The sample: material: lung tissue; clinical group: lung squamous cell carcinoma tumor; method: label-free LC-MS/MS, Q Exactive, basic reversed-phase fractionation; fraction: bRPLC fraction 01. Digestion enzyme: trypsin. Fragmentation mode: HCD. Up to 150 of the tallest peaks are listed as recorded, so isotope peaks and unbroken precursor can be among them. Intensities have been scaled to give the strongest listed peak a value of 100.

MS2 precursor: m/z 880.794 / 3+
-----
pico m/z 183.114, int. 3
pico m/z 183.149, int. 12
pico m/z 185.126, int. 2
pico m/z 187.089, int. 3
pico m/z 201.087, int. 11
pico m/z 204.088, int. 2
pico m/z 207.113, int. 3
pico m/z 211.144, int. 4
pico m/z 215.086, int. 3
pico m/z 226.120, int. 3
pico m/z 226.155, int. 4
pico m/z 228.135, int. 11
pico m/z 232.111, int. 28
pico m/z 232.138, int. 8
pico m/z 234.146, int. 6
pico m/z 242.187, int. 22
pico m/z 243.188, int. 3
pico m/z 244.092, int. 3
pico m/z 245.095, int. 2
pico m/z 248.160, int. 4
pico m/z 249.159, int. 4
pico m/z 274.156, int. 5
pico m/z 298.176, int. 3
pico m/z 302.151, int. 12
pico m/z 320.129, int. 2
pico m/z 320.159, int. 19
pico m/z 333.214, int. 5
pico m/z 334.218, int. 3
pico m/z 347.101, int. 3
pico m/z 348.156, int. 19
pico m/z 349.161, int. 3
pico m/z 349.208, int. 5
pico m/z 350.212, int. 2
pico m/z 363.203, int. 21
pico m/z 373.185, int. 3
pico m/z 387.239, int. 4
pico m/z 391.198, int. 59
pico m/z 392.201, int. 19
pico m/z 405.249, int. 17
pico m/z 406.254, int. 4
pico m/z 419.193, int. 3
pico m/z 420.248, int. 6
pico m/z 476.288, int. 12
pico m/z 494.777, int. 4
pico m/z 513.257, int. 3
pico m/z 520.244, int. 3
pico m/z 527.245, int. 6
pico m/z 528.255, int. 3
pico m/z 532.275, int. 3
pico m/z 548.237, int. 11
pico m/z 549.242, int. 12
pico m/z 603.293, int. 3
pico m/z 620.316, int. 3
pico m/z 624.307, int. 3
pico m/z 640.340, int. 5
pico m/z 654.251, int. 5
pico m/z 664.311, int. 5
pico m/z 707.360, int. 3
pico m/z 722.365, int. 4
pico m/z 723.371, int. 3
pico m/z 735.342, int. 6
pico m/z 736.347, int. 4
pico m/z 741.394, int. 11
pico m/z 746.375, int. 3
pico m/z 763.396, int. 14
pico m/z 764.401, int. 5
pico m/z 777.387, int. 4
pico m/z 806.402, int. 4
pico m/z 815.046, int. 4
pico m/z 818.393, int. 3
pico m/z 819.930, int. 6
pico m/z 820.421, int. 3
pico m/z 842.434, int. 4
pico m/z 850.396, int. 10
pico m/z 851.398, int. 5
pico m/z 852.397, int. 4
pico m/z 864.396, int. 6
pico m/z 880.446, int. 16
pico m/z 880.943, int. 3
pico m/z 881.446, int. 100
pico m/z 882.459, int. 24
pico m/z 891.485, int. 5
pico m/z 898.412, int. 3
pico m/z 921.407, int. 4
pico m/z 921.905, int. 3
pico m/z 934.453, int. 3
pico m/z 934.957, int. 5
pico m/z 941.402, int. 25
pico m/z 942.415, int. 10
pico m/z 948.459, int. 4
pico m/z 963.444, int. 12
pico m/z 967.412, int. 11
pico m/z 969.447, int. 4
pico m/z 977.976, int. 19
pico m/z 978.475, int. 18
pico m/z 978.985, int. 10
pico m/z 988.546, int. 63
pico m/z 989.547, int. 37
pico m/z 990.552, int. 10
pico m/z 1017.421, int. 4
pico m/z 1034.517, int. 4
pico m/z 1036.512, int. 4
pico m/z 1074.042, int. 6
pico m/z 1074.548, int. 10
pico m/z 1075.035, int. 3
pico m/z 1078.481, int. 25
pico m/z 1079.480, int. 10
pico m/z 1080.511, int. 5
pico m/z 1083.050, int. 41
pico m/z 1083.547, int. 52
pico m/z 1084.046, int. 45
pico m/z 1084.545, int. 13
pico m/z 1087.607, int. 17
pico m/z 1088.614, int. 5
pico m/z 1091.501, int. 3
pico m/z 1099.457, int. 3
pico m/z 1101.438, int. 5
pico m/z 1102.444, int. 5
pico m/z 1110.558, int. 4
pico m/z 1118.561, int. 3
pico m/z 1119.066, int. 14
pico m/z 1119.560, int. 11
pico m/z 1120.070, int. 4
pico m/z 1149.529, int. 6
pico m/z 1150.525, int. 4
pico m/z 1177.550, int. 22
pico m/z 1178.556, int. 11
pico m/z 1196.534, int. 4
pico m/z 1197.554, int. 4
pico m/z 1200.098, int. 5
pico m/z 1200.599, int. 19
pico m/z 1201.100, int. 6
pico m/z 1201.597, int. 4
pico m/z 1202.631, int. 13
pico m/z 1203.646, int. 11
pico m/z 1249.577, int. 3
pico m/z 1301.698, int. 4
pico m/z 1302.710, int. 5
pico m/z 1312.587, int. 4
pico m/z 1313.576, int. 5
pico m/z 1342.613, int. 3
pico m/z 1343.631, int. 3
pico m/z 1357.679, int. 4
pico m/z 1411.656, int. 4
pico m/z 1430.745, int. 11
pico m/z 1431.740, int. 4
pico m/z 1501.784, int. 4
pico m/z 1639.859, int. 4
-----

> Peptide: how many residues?
Length: 25 residues.

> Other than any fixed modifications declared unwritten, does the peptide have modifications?
Modifications to report: none.

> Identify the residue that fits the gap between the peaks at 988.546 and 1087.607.
Between the peaks lies a gap of 99.061, matching valine (V), for which the residue mass is 99.068.

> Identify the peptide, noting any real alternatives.
IKYAPISGGDHAEVDVPKSQQATTK
Probability correct: 99%
Also possible: none

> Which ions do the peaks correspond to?
242.187 (b(2)) | 243.188 (b(2) isotope) | 248.160 (y(2)) | 298.176 (internal PIS) | 349.208 (y(3)) | 350.212 (y(3) isotope) | 363.203 (internal KYA) | 387.239 (b(7) 2+) | 405.249 (b(3)) | 406.254 (b(3) isotope) | 420.248 (y(4)) | 476.288 (b(4)) | 494.777 (y(9) 2+) | 527.245 (internal PISGGD) | 640.340 (internal PKSQQA) | 707.360 (y(13)-NH3 2+) | 746.375 (y(7)-NH3) | 763.396 (y(7)) | 764.401 (y(7) isotope) | 777.387 (b(15) 2+) | 818.393 (b(16)-NH3 2+) | 819.930 (y(15) 2+) | 891.485 (y(8)) | 934.453 (y(18) 2+) | 934.957 (y(18) 2+ isotope) | 969.447 (y(19)-NH3 2+) | 977.976 (y(19) 2+) | 978.475 (y(19) 2+ isotope) | 988.546 (y(9)) | 989.547 (y(9) isotope) | 990.552 (y(9) 2nd isotope) | 1034.517 (y(20) 2+) | 1074.042 (y(21)-H2O 2+) | 1074.548 (y(21)-NH3 2+) | 1083.050 (y(21) 2+) | 1083.547 (y(21) 2+ isotope) | 1084.046 (y(21) 2+ 2nd isotope) | 1084.545 (y(21) 2+ 3rd isotope) | 1087.607 (y(10)) | 1088.614 (y(10) isotope) | 1118.561 (y(22) 2+) | 1200.098 (y(23) 2+) | 1202.631 (y(11)) | 1301.698 (y(12)) | 1302.710 (y(12) isotope) | 1430.745 (y(13)) | 1431.740 (y(13) isotope) | 1501.784 (y(14))

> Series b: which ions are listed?
b2, b3, b4, b7 and b15.

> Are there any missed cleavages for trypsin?
2 left uncut: after K2 and K18.

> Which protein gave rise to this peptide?
Tenascin (TNC, P24821), residues 925 to 949.

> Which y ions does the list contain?
y2, y3, y4, y7, y8, y9, y10, y11, y12, y13, y14, y15, y18, y19, y20, y21, y22 and y23.